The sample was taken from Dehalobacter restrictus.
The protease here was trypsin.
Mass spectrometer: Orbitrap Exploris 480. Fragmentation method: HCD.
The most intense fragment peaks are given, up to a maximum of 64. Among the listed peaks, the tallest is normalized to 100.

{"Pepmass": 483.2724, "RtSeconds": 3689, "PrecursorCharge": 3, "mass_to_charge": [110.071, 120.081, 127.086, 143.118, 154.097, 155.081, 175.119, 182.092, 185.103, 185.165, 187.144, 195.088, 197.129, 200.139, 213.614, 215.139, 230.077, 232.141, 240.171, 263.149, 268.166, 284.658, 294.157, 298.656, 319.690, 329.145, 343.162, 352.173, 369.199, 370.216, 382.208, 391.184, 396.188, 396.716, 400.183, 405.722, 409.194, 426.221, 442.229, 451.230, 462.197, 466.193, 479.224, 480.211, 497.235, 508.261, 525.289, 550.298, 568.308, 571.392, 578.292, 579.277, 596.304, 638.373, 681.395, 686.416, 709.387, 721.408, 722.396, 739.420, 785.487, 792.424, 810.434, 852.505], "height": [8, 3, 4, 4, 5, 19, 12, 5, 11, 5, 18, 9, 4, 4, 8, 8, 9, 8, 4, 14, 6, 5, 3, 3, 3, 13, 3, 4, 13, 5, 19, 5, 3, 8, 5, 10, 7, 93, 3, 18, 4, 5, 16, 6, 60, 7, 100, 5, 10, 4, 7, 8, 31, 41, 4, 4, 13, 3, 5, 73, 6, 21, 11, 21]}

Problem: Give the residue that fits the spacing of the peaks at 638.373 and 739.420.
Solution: The match is threonine (T): gap 101.047, residue mass 101.048.

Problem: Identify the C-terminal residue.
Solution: It is arginine (R).

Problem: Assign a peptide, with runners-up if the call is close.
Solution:
#1 PGINDVITIVGHGR (very high)

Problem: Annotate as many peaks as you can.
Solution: 110.071 = imm(H); 127.086 = a(2); 155.081 = b(2); 175.119 = y(1); 185.103 = y(3)(2+); 187.144 = internal IT-CO; 195.088 = internal GH; 197.129 = internal IT-H2O; 213.614 = y(4)(2+); 215.139 = internal IT; 230.077 = internal ND; 232.141 = y(2); 240.171 = a(3); 263.149 = y(5)(2+); 268.166 = b(3); 294.157 = internal VGH; 319.690 = y(6)(2+); 329.145 = internal NDV; 343.162 = internal IND; 352.173 = y(3)-NH3; 369.199 = y(3); 370.216 = y(7)(2+); 382.208 = b(4); 400.183 = internal GIND; 409.194 = y(4)-NH3; 426.221 = y(4); 442.229 = internal INDV; 479.224 = b(5)-H2O; 480.211 = b(5)-NH3; 497.235 = b(5); 508.261 = y(5)-NH3; 525.289 = y(5); 568.308 = a(6); 578.292 = b(6)-H2O; 579.277 = b(6)-NH3; 596.304 = b(6); 638.373 = y(6); 681.395 = a(7); 709.387 = b(7); 721.408 = y(7)-H2O; 722.396 = y(7)-NH3; 739.420 = y(7); 792.424 = b(8)-H2O; 810.434 = b(8); 852.505 = y(8)